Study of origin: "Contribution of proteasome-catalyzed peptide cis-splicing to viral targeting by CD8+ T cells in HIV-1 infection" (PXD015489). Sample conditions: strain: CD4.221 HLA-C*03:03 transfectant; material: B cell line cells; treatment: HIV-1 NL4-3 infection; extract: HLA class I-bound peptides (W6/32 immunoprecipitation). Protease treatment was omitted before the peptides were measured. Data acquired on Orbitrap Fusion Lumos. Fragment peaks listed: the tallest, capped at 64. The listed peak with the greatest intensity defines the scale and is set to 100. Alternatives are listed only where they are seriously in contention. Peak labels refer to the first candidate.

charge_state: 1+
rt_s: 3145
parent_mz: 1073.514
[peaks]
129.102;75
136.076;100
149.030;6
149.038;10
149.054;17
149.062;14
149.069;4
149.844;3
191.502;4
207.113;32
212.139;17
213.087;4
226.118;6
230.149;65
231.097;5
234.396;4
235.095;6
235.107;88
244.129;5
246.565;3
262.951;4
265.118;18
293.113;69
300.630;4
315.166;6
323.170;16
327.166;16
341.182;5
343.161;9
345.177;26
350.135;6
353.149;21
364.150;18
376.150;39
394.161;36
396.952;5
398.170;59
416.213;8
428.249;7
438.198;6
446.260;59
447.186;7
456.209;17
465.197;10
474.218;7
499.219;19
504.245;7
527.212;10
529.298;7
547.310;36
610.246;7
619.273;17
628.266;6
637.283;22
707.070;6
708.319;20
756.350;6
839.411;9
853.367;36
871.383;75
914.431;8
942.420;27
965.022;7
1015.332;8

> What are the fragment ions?
446.26: y4
547.31: y5
839.41: y7
235.11: b2
398.17: b3
527.21: b4
628.27: b5
756.35: b6
871.38: b7
942.42: b8
428.25: y4-H2O
529.30: y5-H2O
610.25: b5-H2O
853.37: b7-H2O
207.11: a2
499.22: a4
212.14: int. TK-H2O
213.09: int. ET-H2O
230.15: int. TK
231.10: int. ET
244.13: int. KD
265.12: int. YE-CO
293.11: int. YE
315.17: int. KDA
327.17: int. TKD-H2O
345.18: int. TKD
364.15: int. AYE
376.15: int. YET-H2O
394.16: int. YET
416.21: int. TKDA
465.20: int. AYET
474.22: int. ETKD
136.08: immonium Y

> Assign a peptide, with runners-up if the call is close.
YAYETKDAL, 99%

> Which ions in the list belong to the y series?
y4, y5 and y7.